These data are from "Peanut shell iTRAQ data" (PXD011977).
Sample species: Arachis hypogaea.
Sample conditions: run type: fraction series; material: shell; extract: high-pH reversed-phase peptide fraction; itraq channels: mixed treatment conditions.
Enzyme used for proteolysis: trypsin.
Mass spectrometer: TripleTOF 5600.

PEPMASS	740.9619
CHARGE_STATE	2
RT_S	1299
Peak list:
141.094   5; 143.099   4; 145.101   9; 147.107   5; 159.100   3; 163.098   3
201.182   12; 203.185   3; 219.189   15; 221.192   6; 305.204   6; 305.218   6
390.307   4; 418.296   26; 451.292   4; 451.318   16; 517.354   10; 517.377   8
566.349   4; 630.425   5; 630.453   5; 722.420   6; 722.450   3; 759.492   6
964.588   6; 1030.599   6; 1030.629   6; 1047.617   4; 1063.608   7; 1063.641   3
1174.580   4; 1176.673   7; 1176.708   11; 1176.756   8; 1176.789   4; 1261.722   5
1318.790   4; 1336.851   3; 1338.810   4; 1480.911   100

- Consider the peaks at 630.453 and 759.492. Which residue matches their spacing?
  The match is glutamate (E): gap 129.039, residue mass 129.043.

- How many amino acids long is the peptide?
  8 residues long.

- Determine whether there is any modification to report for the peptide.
  The answer is yes: an iTRAQ 8-plex tag on the N-terminus and an iTRAQ 8-plex tag on K8.

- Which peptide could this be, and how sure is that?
  (itraq8)-IVLEGVDK(itraq8)
Assignment confidence: 99%

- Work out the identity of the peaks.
  390.307 = a1+; 418.296 = b1+; 451.318 = y1+; 566.349 = y2+; 630.453 = b3+; 759.492 = b4+; 1030.599 = b7+; 1063.641 = y7+; 1480.911 = prec+

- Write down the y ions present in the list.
  y1, y2 and y7.